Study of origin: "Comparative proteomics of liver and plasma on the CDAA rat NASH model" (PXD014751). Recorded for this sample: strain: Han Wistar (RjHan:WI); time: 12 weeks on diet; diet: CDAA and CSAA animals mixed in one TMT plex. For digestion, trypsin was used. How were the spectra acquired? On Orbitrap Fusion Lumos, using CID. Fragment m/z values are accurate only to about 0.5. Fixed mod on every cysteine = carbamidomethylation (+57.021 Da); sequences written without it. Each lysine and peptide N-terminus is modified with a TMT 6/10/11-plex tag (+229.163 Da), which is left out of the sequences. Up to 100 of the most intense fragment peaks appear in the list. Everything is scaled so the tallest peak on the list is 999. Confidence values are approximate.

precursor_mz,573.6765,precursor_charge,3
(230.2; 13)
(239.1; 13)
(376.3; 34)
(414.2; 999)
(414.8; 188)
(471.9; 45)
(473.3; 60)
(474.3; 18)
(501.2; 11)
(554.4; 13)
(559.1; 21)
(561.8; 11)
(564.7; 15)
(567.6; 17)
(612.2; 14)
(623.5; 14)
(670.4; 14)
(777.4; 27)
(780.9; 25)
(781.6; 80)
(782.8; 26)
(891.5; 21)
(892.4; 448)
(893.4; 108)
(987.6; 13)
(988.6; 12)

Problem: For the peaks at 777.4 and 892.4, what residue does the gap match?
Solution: A difference of 115.0 is observed; it matches aspartate (D), residue mass 115.0.

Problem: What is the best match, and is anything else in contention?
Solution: GITFEDVRVPK
Est. probability: 99%

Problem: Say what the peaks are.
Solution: 376.3: y(1) | 414.2: y(5)++ | 471.9: y(6)++ | 777.4: b(5) | 892.4: b(6) | 893.4: b(6) 13C

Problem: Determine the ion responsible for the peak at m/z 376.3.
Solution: For m/z 376.3, the assignment is y(1): the last residue (K), charge 1+.

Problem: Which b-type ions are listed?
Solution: b5 and b6.

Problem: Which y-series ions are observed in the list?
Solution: y1, y5 and y6.

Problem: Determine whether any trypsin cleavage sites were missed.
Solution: Count: 1. Location: after R8.